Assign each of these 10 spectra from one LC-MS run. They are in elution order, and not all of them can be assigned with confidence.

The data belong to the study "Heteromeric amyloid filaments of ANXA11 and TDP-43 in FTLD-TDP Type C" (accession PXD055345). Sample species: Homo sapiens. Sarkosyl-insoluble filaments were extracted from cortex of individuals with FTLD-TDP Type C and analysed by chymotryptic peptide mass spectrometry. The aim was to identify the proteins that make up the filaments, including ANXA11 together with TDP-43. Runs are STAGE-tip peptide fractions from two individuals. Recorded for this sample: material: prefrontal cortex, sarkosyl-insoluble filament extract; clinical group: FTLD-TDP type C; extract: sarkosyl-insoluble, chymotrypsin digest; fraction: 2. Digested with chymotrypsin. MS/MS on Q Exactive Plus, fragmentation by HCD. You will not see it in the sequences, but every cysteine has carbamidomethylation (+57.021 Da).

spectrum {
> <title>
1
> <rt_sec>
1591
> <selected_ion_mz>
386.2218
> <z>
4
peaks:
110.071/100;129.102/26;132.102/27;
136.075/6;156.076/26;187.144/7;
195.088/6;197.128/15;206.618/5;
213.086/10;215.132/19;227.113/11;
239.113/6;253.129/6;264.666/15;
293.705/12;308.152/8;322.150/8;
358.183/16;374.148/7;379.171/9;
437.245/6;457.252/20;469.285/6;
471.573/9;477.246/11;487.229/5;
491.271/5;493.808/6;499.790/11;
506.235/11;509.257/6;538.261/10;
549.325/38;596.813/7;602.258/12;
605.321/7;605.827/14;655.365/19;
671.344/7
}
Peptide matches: no peptide assigned

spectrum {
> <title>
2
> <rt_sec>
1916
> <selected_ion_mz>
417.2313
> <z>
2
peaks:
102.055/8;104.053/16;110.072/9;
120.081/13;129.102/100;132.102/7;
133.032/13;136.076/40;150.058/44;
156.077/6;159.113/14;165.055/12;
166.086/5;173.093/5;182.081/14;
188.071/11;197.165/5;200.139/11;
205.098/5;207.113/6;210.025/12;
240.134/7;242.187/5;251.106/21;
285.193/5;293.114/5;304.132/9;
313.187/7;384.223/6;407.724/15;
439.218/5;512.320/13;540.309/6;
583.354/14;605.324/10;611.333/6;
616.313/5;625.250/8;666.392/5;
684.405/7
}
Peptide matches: no reliable match

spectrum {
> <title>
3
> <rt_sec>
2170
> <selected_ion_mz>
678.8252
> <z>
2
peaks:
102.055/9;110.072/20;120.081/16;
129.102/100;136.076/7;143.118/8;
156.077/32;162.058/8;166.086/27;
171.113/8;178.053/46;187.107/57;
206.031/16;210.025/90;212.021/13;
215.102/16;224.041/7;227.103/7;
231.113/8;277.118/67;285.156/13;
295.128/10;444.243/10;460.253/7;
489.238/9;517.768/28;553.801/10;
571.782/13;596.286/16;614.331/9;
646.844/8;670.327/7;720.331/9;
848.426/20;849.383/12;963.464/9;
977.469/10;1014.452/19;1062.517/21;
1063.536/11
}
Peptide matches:
1) DVKTKSCSGVEF (0.99)
Explained intensity: 36%
Source protein: Non-selective voltage-gated ion channel VDAC2 (VDAC2, P45880)
Explained peaks:
- immonium E, 102.055
- immonium F, 120.081
- y1+, 166.086
- a2+, 187.107
- b2+, 215.102
- y2-H2O+, 277.118
- y2+, 295.128
- b4+, 444.243
- y10++, 571.782
- b11++, 596.286
- b9+, 963.464
- y9+, 1014.452
- b10+, 1062.517

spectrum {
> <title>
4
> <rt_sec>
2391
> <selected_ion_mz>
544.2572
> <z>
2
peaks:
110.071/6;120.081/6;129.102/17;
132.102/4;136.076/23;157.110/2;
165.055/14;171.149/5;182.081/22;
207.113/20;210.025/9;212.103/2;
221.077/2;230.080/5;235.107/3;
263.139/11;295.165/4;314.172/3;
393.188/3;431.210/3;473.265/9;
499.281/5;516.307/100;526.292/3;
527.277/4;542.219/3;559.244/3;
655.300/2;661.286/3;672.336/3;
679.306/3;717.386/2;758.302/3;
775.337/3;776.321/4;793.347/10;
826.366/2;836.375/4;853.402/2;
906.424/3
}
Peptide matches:
1) SFKDNSNLY (0.90)
Explained intensity: 32%
Source protein: cAMP-dependent protein kinase catalytic subunit alpha (PRKACA, P17612)
Explained peaks:
- immonium F, 120.081
- immonium Y, 136.076
- y1+, 182.081
- a2+, 207.113
- b2+, 235.107
- y2+, 295.165
- b6+, 679.306
- b7-H2O+, 775.337
- b7-NH3+, 776.321
- b7+, 793.347
- y7-NH3+, 836.375
- y7+, 853.402
- b8+, 906.424

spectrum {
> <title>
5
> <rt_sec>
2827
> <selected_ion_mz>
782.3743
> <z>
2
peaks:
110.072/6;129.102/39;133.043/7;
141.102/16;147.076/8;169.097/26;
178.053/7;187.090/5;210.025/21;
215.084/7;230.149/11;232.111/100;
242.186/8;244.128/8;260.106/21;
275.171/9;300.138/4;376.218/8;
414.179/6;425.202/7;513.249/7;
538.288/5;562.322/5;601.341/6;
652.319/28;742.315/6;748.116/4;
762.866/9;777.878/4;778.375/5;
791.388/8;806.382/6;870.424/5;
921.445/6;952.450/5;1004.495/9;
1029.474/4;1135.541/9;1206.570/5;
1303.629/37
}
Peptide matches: no reliable match

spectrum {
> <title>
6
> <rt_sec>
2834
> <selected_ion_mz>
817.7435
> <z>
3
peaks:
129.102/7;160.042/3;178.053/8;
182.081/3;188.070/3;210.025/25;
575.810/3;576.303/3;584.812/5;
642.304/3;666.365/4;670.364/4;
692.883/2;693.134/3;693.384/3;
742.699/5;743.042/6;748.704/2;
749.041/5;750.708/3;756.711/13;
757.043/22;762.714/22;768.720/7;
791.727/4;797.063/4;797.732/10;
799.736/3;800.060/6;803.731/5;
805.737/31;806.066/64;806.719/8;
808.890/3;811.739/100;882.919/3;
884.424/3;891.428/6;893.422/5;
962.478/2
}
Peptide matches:
1) ERLRDGRGVEPEEFDRTSRF (0.60)
Explained peaks:
- b10-H2O++, 575.810
- b10-NH3++, 576.303
- b10++, 584.812
- y10++, 642.304
- y5+, 666.365
- b5+, 670.364
- p-H2O+++, 811.739
- y15-NH3++, 882.919
- b15-H2O++, 884.424
- y15++, 891.428
- b15++, 893.422
- b16-H2O++, 962.478

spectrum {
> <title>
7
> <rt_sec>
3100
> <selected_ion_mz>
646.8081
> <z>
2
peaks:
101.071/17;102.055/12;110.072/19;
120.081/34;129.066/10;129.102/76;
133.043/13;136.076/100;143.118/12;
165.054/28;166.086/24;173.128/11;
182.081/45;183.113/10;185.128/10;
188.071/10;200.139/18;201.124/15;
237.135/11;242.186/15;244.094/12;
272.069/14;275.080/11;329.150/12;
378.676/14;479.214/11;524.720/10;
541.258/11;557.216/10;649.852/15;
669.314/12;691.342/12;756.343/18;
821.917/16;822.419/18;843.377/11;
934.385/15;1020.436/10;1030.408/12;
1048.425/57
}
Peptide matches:
1) ECLRQSCNIL (0.60)
Explained peaks:
- immonium Q, 101.071
- a1+, 102.055
- immonium C(cam), 133.043
- b2-H2O+, 272.069
- b6-H2O++, 378.676
- b8++, 524.720
- b4-H2O+, 541.258
- b5-H2O+, 669.314
- b6-H2O+, 756.343
- b7+, 934.385
- a8+, 1020.436
- b8-H2O+, 1030.408
- b8+, 1048.425

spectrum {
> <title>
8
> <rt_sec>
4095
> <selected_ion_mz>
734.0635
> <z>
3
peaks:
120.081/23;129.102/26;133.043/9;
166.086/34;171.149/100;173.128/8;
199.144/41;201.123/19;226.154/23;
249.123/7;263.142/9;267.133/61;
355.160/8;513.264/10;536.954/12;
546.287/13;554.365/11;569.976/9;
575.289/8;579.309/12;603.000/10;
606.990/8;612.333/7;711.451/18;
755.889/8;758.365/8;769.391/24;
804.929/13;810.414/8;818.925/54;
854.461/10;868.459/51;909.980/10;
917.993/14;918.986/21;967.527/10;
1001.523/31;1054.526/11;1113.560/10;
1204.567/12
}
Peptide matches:
1) VVPKPRSECSKPEQLVVTF (0.90)
Explained intensity: 56%
Source protein: Solute carrier family 25 member 3 (SLC25A3, Q00325)
Explained peaks:
- immonium F, 120.081
- immonium C(cam), 133.043
- y1+, 166.086
- a2+, 171.149
- internal-VT-CO, 173.128
- b2+, 199.144
- internal-VT, 201.123
- internal-PK, 226.154
- y2-H2O+, 249.123
- y2+, 267.133
- internal-PEQ, 355.160
- b15++, 868.459
- b16++, 917.993
- b17++, 967.527
- y17++, 1001.523

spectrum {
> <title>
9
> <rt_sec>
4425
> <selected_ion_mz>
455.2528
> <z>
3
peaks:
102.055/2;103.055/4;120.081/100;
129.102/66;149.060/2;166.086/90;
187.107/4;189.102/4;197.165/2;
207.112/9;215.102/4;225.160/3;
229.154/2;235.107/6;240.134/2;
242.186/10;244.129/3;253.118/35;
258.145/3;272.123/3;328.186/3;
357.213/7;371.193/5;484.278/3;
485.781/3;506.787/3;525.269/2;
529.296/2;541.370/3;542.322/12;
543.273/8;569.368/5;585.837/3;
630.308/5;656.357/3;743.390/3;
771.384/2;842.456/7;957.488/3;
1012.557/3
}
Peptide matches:
1) LKDVLKEEGVSF (0.95)
Explained intensity: 65%
Source protein: DNA-dependent protein kinase catalytic subunit (PRKDC, P78527)
Explained peaks:
- immonium E, 102.055
- immonium F, 120.081
- y1+, 166.086
- internal-VS, 187.107
- internal-DV, 215.102
- b2-NH3+, 225.160
- y2-H2O+, 235.107
- internal-KE-H2O, 240.134
- b2+, 242.186
- internal-KD, 244.129
- y2+, 253.118
- internal-KE, 258.145
- internal-DVL, 328.186
- b3+, 357.213
- b9++, 506.787
- a5+, 541.370
- b5+, 569.368
- b9+, 1012.557

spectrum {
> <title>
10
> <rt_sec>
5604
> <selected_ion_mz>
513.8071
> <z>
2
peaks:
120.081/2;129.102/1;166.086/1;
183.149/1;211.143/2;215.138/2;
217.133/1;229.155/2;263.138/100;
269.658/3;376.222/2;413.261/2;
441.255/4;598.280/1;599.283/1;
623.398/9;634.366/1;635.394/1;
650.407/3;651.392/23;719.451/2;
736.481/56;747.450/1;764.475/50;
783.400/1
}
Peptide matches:
1) RQGVPIIPF (0.95)
Explained intensity: 94%
Source protein: Probable D-lactate dehydrogenase, mitochondrial (LDHD, Q86WU2)
Explained peaks:
- immonium F, 120.081
- y1+, 166.086
- internal-PI-CO, 183.149
- internal-PI, 211.143
- y2+, 263.138
- b5++, 269.658
- y3+, 376.222
- a4+, 413.261
- b4+, 441.255
- a6+, 623.398
- b6-NH3+, 634.366
- b6+, 651.392
- a7+, 736.481
- b7-NH3+, 747.450
- b7+, 764.475